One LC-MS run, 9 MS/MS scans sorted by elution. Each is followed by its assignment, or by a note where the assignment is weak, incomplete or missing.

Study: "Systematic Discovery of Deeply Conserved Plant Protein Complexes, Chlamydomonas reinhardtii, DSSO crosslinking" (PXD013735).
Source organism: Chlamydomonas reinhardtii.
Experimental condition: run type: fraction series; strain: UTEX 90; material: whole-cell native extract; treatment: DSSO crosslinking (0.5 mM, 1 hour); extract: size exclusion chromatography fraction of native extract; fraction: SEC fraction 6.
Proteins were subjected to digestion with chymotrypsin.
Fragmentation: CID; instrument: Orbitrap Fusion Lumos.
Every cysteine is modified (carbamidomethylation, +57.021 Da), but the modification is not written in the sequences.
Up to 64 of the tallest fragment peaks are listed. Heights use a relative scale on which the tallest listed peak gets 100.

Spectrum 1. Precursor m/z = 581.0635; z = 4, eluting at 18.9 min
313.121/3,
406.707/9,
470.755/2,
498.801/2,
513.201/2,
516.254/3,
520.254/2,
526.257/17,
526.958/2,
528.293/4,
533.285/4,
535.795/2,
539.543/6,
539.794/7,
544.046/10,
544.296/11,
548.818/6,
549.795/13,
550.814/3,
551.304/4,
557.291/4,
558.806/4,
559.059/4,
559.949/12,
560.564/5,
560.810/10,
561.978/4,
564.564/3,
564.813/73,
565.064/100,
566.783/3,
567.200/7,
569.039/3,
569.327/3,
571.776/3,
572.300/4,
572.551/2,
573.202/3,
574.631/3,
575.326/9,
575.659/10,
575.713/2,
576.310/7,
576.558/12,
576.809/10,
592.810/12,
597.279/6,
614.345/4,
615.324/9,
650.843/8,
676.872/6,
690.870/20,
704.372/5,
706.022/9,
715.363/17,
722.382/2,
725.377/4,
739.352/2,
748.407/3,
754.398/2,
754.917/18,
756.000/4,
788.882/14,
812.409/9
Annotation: y_6^2 at 406.707, y_7^2 at 470.755, y_4-CH4SO at 533.285, b_10^2 at 557.291, parent-CH4SO^4 at 564.813, parent-CH4SO^4 13C at 565.064, b_16^3 at 575.326, b_16^3 13C at 575.659, parent-H2O^4 at 576.310, parent-NH3^4 at 576.558, parent-NH3^4 13C at 576.809, b_11^2 at 592.810, y_4 at 597.279, b_6 at 615.324, b_13^2 at 690.870, y_5 at 725.377, y_6-CH4SO at 748.407, b_7-NH3 at 754.398, b_14^2 at 754.917, y_6 at 812.409
Candidates, best first:
1. RSGSNLRDNLAPVKSKM(+15.99)QRF with an M+1 precursor (highly likely, 90%)
Chemical formula: C97H166N34O30S | Theoretical neutral mass: 2319.2230 Da | Order not fixed by the main ion series: R1-L6, R7-L10, P12-V13, M17-F20

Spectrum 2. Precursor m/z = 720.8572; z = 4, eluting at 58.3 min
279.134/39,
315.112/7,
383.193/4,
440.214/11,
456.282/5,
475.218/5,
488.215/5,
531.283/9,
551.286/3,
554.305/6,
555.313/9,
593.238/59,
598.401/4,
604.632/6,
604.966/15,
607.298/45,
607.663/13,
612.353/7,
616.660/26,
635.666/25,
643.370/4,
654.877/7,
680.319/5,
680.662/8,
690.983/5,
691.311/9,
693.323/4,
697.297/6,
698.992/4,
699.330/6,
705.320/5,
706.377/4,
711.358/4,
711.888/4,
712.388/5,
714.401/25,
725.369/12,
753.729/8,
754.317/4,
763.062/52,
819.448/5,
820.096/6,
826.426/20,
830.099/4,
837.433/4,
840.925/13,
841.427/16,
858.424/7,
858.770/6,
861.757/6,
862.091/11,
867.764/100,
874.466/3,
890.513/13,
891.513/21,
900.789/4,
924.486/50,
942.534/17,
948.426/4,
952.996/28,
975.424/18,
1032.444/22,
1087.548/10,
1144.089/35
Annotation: y_2 at 279.134, int. PGC at 315.112, int. PDGL at 383.193, b_16^3 at 551.286, y_5 at 593.238, b_12^2 at 612.353, b_18^3 at 616.660, b_19^3 at 635.666, b_22^3 at 725.369, b_23^3 at 763.062, b_16^2 at 826.426, b_26^3 at 867.764, b_18^2 at 924.486, b_19^2 at 952.996, y_9 at 975.424, y_10 at 1032.444, b_22^2 at 1087.548, b_23^2 at 1144.089
Candidates, best first:
1. AANLGARTRAQLPGNCPVGPDGLPGCPY with an M+1 precursor (highly likely, 90%)
Chemical formula: C122H195N39O38S2 | Theoretical neutral mass: 2878.3967 Da | Order not fixed by the main ion series: A1-L12, P13-C16, P17-V18, P20-G22, P24-C26, P27-Y28

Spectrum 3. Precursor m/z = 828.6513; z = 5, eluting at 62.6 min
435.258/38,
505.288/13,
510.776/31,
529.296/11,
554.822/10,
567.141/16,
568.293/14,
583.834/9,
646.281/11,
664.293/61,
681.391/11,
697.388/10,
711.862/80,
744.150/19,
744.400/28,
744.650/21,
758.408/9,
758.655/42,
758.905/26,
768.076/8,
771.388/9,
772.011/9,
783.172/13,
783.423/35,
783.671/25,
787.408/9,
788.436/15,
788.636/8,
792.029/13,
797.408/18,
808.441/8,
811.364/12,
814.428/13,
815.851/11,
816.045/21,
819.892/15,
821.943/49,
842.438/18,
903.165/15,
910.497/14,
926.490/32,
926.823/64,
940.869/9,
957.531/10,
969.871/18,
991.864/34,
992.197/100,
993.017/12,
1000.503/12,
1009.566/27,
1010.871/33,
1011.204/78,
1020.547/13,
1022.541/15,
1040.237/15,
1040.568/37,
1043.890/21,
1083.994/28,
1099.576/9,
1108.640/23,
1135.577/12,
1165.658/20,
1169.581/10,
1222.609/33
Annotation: b_9^2 at 505.288, y_9^2 at 510.776, b_10^2 at 554.822, y_10^2 at 568.293, b_13^2 at 681.391, b_7 at 797.408, y_15^2 at 821.943, b_8 at 910.497, y_25^3 at 926.490, y_25^3 13C at 926.823, y_27^3 at 991.864, y_27^3 13C at 992.197, b_9 at 1009.566, y_28^3 at 1010.871, y_28^3 13C at 1011.204, y_9 at 1020.547, b_29^3 at 1040.237, b_29^3 13C at 1040.568, y_29^3 at 1043.890, b_10 at 1108.640, y_10 at 1135.577, b_11 at 1165.658
Candidates, best first:
1. SPEQKNILVVGPVPGKKYSEM(+15.99)VVPILSPDPAKNKNVSY with an M+1 precursor (about even, 55%)

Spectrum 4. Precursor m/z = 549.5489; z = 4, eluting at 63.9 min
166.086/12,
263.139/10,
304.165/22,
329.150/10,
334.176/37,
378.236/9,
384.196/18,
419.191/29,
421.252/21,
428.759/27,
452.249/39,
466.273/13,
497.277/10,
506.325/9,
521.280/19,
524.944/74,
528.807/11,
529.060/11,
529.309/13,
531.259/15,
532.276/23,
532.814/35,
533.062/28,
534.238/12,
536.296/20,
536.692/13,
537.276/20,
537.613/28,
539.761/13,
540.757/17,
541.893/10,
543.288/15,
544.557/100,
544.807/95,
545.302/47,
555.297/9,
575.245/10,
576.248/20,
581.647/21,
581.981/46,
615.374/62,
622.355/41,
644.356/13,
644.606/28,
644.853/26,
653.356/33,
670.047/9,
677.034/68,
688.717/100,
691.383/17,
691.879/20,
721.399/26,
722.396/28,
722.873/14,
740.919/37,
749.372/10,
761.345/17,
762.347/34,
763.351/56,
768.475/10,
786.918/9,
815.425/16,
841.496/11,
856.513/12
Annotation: y_1 at 166.086, y_4 at 452.249, b_14^3 at 524.944, b_16^3 at 581.647, b_16^3 13C at 581.981, y_6 at 622.355, b_18^3 at 653.356, b_19^3 at 677.034, b_13^2 at 722.396, b_14^2 at 786.918, b_15^2 at 815.425
Candidates, best first:
1. VM(+15.99)RKGPLVVFANDEGISKAF with an M+1 precursor (more likely than not, 70%)

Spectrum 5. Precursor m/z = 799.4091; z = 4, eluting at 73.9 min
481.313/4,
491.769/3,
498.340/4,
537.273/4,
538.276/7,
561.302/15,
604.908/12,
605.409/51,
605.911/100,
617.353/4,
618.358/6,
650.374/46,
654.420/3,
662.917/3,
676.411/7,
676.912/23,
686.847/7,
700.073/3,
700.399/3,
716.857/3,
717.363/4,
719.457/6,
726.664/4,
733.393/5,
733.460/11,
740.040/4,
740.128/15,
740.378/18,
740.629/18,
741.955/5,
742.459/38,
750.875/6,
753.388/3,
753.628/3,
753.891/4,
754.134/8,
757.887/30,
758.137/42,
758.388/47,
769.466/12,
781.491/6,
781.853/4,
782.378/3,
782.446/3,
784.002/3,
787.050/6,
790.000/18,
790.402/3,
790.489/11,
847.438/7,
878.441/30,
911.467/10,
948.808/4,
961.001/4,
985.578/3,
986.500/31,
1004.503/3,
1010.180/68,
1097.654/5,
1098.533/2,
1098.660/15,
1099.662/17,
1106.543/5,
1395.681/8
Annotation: b_10^2 at 491.769, y_5 at 561.302, b_14^2 at 686.847, b_15^2 at 750.875, y_16^2 at 847.438, b_26^3 at 878.441, y_17^2 at 911.467, b_28^3 at 948.808, y_18^2 at 961.001, b_29^3 at 986.500, b_21-H2O^2 at 1004.503, b_30^3 at 1010.180, y_21^2 at 1106.543
Candidates, best first:
1. RGVGAALDELGSM(+15.99)VQGPQGSVKDHVQPNLAF with an M+1 precursor (more likely than not, 80%)

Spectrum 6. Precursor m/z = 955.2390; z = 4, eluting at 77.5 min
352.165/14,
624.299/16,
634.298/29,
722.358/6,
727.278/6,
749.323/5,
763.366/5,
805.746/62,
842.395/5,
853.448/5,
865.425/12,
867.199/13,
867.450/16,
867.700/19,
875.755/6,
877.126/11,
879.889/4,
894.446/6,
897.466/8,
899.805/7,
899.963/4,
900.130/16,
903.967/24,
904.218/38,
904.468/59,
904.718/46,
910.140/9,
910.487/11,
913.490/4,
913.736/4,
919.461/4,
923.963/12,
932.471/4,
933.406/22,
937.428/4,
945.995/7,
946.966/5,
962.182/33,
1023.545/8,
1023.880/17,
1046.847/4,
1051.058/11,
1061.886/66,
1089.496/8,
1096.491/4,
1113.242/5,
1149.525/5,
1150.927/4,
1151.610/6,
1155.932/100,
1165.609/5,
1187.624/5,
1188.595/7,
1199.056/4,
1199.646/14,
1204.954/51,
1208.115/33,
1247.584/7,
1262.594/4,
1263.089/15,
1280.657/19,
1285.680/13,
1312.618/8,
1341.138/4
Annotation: y_2 at 352.165, b_11^2 at 624.299, y_5 at 634.298, b_13^2 at 722.358, y_6 at 749.323, b_24^3 at 853.448, b_25^3 at 877.126, b_16^2 at 897.466, b_26^3 at 910.140, y_8 at 933.406, b_17^2 at 945.995, b_27^3 at 962.182, b_29^3 at 1023.545, b_29^3 13C at 1023.880, b_19^2 at 1051.058, b_30^3 at 1061.886, b_32^3 at 1113.242, b_33^3 at 1155.932, y_22^2 at 1187.624, b_34^3 at 1204.954, b_11 at 1247.584, y_24^2 at 1285.680
Candidates, best first:
1. GPVVHRENWGDPVPPRPPILDTGAAVRPSDPGQFW with an M+1 precursor (highly likely, 90%)
Chemical formula: C174H258N50O48 | Theoretical neutral mass: 3815.9285 Da | Order not fixed by the main ion series: G1-D11, P12-V13, P14-R16, P18-I19, L20-A24, P28-S29, P31-G32

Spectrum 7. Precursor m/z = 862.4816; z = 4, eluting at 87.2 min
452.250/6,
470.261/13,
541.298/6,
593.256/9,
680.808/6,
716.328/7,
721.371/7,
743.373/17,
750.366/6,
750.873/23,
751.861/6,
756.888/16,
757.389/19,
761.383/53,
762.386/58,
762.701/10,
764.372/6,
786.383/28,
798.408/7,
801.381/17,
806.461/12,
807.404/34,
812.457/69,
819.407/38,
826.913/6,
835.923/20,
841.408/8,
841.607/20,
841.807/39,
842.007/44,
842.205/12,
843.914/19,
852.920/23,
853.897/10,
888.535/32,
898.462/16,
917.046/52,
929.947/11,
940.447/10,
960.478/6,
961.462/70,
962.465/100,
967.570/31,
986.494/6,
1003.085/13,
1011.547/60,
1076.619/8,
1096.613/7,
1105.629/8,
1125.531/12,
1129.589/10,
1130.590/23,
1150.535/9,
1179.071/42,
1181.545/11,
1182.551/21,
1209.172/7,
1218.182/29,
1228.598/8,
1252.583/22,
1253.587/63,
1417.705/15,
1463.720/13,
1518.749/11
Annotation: b_15^2 at 721.371, b_16^2 at 756.888, b_16^2 13C at 757.389, b_17-H2O^2 at 798.408, b_17^2 at 807.404, y_24^3 at 812.457, b_18-H2O^2 at 826.913, b_18^2 at 835.923, y_17^2 at 888.535, b_10 at 898.462, y_18^2 at 917.046, y_19^2 at 967.570, y_20^2 at 1003.085, b_11 at 1011.547, y_21^2 at 1076.619, y_22-NH3^2 at 1096.613, y_24-H2O^2 at 1209.172, y_24^2 at 1218.182
Candidates, best first:
1. KAALEAEGGALPEGFATGPGGEIIVEKVVQVPKAL with an M+1 precursor (about even, 60%)

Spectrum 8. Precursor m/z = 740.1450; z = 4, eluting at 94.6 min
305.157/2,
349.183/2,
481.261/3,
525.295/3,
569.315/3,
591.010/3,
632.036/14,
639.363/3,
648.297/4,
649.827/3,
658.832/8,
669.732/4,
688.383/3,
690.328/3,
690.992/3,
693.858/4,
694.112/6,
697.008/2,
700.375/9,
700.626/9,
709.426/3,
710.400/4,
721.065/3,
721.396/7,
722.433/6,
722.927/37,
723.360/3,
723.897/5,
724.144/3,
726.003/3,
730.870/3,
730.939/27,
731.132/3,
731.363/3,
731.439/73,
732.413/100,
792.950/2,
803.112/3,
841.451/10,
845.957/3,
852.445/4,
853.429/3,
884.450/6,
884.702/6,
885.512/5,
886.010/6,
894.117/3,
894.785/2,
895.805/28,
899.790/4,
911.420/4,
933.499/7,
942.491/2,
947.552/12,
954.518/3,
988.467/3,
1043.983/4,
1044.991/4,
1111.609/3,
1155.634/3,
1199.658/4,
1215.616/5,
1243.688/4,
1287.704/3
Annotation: y_24^4 at 700.375, y_24^4 13C at 700.626, y_19^3 at 721.065, y_19^3 13C at 721.396, parent-CH4SO^4 at 723.897, parent-CH4SO^4 13C at 724.144, y_21^3 at 803.112, y_22^3 at 841.451, y_15^2 at 845.957, y_23^3 at 895.805, b_24^3 at 899.790, y_24^3 at 933.499, b_25^3 at 942.491, y_11-NH3 at 1287.704
Candidates, best first:
1. ASIYDFVSQRVADLSRM(+15.99)KTAIDNVKL with an M+1 precursor (about even, 40%)

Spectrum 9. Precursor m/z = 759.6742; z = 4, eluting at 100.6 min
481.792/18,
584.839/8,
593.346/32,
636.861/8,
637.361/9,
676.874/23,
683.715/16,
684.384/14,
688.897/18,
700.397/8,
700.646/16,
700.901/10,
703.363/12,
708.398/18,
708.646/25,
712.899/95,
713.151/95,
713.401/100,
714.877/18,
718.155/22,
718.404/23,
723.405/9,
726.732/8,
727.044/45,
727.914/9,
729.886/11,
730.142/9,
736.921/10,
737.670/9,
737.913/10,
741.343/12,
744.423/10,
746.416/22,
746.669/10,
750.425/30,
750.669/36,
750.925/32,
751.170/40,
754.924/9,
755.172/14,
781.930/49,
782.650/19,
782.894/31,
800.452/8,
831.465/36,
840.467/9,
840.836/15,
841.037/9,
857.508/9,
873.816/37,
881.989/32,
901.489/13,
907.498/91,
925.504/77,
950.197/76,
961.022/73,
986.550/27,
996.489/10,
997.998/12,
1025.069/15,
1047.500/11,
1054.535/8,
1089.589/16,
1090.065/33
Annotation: y_8^2 at 481.792, b_11^2 at 593.346, b_12^2 at 636.861, b_12^2 13C at 637.361, y_19^3 at 683.715, y_12^2 at 688.897, y_26^4 at 712.899, y_26^4 13C at 713.151, y_26^4 13C2 at 713.401, y_20^3 at 726.732, b_14-H2O^2 at 727.914, b_14^2 at 736.921, y_27^4 at 737.670, b_7 at 744.423, y_13^2 at 746.416, parent-H2O^4 at 754.924, parent-NH3^4 at 755.172, y_14^2 at 781.930, y_15^2 at 831.465, b_8 at 857.508, y_24^3 at 873.816, y_16^2 at 881.989, y_25^3 at 907.498, y_17^2 at 925.504, y_26^3 at 950.197, y_18^2 at 961.022, b_9 at 986.550, y_19^2 at 1025.069, y_20^2 at 1089.589
Candidates, best first:
1. SVKTTNLLEKASTVADSIVDALEKRKAF with an M+1 precursor (almost certain, 99%)
Chemical formula: C133H228N36O44 | Theoretical neutral mass: 3033.6710 Da | Order not fixed by the main ion series: T5-L7, S17-D20, A21-F28